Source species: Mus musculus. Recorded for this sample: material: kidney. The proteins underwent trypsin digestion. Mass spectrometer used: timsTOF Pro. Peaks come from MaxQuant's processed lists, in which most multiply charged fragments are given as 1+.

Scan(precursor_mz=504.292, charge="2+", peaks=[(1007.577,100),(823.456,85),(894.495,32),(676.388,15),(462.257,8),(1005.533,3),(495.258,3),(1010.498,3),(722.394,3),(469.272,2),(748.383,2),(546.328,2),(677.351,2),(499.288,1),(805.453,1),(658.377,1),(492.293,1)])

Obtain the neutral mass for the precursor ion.
1006.569 Da, from (m/z − 1.00728) × 2.

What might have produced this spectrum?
{"LAFK(hib)SLDK": 0.90}

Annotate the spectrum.
462.257 = y4 | 546.328 = b4 | 658.377 = y5-H2O | 676.388 = y5 | 805.453 = y6-H2O | 823.456 = y6 | 894.495 = y7 | 1007.577 = precursor